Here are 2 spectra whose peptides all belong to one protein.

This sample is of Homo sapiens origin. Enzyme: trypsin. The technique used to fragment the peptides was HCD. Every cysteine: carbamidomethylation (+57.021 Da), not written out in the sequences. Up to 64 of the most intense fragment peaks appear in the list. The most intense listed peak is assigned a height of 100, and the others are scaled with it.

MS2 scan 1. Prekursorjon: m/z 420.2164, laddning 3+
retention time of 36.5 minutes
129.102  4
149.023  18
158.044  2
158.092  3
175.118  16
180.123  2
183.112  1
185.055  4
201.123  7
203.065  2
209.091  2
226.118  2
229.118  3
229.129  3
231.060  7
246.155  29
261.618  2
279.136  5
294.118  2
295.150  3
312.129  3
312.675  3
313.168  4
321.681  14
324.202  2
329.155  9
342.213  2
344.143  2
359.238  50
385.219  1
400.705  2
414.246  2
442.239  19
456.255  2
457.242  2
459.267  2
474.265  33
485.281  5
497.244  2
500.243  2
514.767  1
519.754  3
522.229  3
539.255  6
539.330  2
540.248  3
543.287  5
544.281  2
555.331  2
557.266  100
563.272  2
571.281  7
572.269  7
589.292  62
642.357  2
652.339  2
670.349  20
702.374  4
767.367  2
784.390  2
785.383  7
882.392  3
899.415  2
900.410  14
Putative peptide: DGRLDLN[+0.9840]DLAR
ID confidence: 99%
What each peak is: y1 at 175.118, y2 at 246.155, y3 at 359.238, y3++ at 180.123, y4 at 474.265, y5 at 589.292, y5++ at 295.150, y6 at 702.374, b3 at 329.155, b4 at 442.239, b5 at 557.266, b5++ at 279.136, b6 at 670.349, b7 at 785.383, b8 at 900.410, y1-NH3 at 158.092, y2-NH3 at 229.129, y3-NH3 at 342.213, y4-H2O at 456.255, y4-NH3 at 457.242, y5-H2O at 571.281, y5-NH3 at 572.269, b3-NH3 at 312.129, b5-H2O at 539.255, b6-H2O at 652.339, b7-H2O at 767.367, b8-H2O at 882.392, a4 at 414.246, a6 at 642.357, LD-CO internal at 201.123, N[+0.9840]D-CO internal at 203.065, LD internal at 229.118, N[+0.9840]D internal at 231.060, DLN[+0.9840] internal at 344.143, RLD internal at 385.219

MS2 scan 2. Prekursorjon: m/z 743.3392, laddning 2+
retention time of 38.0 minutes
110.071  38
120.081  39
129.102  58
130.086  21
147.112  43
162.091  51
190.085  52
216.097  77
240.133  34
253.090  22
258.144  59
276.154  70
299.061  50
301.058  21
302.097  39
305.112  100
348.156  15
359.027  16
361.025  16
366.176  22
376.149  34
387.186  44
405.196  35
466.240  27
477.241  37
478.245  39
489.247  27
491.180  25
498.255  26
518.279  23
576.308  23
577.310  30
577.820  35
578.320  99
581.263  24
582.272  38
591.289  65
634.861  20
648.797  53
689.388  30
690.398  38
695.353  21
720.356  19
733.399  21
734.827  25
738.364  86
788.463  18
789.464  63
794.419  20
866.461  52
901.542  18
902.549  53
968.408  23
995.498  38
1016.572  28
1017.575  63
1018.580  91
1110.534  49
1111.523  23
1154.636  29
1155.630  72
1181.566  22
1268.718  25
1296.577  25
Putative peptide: [+42.0106]-FDADEKGYIEEK
ID confidence: 99%
What each peak is: y1 at 147.112, y2 at 276.154, y3 at 405.196, y4 at 518.279, y6 at 738.364, y7 at 866.461, y8 at 995.498, y8++ at 498.255, y9 at 1110.534, y10 at 1181.566, y10++ at 591.289, y11 at 1296.577, y11++ at 648.797, b1 at 190.085, b2 at 305.112, b3 at 376.149, b4 at 491.180, b8 at 968.408, y1-H2O at 129.102, y1-NH3 at 130.086, y2-H2O at 258.144, y3-H2O at 387.186, y6-H2O at 720.356, y8-H2O++ at 489.247, y10-H2O++ at 582.272, a1 at 162.091, a3 at 348.156, prec-NH3++ at 734.827, DAD internal at 302.097, imm F at 120.081

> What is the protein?
Secretagogin (SCGN, O76038).

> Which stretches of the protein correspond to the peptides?
FDADEKGYIEEK (24-35), DGRLDLNDLAR (166-176).

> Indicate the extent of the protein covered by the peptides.
23 of 276 residues covered (8%).